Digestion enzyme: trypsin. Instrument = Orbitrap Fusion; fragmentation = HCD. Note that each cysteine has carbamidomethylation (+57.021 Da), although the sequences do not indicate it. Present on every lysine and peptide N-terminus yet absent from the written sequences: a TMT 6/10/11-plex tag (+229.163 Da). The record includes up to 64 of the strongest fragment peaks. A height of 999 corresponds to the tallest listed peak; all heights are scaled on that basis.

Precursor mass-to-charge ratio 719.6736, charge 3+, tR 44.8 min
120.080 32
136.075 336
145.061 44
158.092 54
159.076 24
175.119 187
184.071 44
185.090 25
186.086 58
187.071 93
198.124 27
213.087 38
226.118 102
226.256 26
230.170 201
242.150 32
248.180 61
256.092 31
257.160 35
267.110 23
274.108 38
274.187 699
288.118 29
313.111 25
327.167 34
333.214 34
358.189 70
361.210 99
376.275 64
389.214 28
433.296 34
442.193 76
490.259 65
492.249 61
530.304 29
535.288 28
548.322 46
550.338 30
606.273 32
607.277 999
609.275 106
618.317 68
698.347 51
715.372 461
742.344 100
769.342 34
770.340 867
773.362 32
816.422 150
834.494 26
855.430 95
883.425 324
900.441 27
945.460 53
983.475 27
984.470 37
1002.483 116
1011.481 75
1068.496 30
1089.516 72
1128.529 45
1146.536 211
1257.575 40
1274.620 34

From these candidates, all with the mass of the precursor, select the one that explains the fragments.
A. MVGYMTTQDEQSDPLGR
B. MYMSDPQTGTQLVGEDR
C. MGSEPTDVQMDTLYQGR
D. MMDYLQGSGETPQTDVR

D fits best. b and y ions matched to peaks: 2 for A, 4 for B, 3 for C and 19 for D.

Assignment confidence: near certain, 99%
Assigned peaks: 136.075 [immonium Y], 145.061 [internal GS], 158.092 [y1-NH3], 159.076 [internal GE-CO], 175.119 [y1], 186.086 [internal QG], 187.071 [internal GE], 198.124 [internal PQ-CO], 226.118 [internal PQ], 230.170 [whole tag], 242.150 [internal LQ], 257.160 [y2-NH3], 274.187 [y2], 288.118 [internal GET], 327.167 [internal TPQ], 333.214 [a1], 358.189 [y6 2+], 361.210 [b1], 389.214 [y3], 442.193 [internal PQTD], 490.259 [y4], 492.249 [b2], 607.277 [b3], 618.317 [y5], 698.347 [y6-NH3], 715.372 [y6], 742.344 [a4], 770.340 [b4], 816.422 [y7], 855.430 [a5], 883.425 [b5], 945.460 [y8], 984.470 [y9-H2O], 1002.483 [y9], 1011.481 [b6], 1068.496 [b7], 1089.516 [y10], 1128.529 [y11-H2O], 1146.536 [y11], 1257.575 [y12-NH3]